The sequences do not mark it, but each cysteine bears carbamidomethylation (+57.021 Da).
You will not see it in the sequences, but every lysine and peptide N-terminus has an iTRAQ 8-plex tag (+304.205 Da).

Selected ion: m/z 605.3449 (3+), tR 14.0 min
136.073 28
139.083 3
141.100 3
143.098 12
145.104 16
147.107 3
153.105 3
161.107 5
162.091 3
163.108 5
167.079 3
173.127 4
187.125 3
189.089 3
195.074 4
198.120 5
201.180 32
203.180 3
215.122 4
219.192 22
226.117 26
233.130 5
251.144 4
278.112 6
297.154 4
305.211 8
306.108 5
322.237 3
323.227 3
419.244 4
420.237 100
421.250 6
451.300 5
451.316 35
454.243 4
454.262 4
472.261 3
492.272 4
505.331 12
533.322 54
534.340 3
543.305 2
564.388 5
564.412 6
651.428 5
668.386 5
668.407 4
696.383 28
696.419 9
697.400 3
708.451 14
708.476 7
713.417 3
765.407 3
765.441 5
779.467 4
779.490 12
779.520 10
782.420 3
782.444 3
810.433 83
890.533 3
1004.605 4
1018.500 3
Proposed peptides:
1. DIYNPQAGSLK 99%
PTMs: only the fixed ones | Molecular formula: C67[13C]14H132N20[15N]2O24 | Theoretical neutral mass: 1813.0195 Da | Measured neutral mass: 1813.013 Da | Cleavage: one end was not made by the enzyme | Stretches of unproven order: P5-Q6, S9-L10
Annotated peaks: y1 = 451.316, y3 = 651.428, y4 = 708.451, y5 = 779.490, y7 = 1004.605, b1 = 420.237, b2 = 533.322, b3 = 696.383, b4 = 810.433, y6-NH3 = 890.533, b6-NH3 = 1018.500, a2 = 505.331, a3 = 668.386, PQ internal = 226.117, YN internal = 278.112, PQA internal = 297.154, immonium Y = 136.073, intact tag = 305.211

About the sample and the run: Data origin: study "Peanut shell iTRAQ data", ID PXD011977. This one is from Arachis hypogaea. Conditions of this sample: run type: fraction series; material: shell; extract: high-pH reversed-phase peptide fraction; itraq channels: mixed treatment conditions. Protease: trypsin. Instrument of acquisition: TripleTOF 5600.